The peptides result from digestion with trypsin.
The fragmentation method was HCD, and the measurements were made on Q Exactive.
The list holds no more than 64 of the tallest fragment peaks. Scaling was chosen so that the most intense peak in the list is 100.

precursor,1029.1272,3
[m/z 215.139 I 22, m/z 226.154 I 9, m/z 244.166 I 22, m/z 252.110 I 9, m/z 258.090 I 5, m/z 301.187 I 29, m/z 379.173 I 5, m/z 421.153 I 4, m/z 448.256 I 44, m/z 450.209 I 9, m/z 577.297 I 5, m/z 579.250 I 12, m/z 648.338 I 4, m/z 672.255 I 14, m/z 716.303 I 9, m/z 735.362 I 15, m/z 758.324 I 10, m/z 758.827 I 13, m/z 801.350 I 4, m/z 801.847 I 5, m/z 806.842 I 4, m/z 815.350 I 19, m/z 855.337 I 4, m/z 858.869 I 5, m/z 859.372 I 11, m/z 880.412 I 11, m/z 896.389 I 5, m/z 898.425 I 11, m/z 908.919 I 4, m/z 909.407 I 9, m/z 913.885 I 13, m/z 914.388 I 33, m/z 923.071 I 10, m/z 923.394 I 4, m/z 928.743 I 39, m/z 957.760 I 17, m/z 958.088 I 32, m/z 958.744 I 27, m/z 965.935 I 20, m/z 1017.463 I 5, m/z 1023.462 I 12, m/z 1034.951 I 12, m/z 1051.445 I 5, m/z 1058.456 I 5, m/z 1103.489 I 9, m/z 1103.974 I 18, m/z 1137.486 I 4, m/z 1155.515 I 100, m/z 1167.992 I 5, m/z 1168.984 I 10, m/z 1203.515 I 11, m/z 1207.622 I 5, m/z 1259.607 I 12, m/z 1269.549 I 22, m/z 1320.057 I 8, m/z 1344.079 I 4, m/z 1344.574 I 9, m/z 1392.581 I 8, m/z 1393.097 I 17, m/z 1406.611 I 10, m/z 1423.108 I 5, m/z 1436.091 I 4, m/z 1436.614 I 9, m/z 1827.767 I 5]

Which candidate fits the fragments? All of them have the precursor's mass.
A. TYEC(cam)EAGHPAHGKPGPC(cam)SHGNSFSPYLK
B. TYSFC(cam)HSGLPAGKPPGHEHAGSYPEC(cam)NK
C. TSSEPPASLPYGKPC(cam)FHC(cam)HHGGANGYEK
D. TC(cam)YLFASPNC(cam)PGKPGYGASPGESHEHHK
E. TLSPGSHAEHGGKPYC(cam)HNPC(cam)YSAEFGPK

The peptide is TLSPGSHAEHGGKPYC(cam)HNPC(cam)YSAEFGPK (E). For the b and y ions, the match counts are 0 for A, 0 for B, 0 for C, 0 for D and 25 for E.

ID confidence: 99%
Peaks accounted for: 1155.515: y10, 448.256: y4, 928.743: y25+++, 301.187: y3, 215.139: b2, 1269.549: y11, 244.166: y2, 965.935: b18++, 1393.097: b25++, 735.362: y7, 672.255: int(PYC(cam)HN), 913.885: y15++, 1034.951: y18++, 1023.462: parent-NH3+++, 1259.607: b13, 579.250: int(PGSHAE), 898.425: y8, 1203.515: y21++, 880.412: b9, 1406.611: y12, 450.209: int(PGSHA), 226.154: y2-H2O, 1103.489: y19++, 1344.574: y24++ isotope, 252.110: int(HN), 1392.581: y25++, 577.297: y5, 1017.463: b10, 1058.456: y9, 1167.992: y20++, 258.090: int(PC(cam)), 379.173: int(PGSH), 421.153: int(PYC(cam)), 908.919: b17++, 1137.486: y10-H2O, 648.338: y6, 1344.079: y24++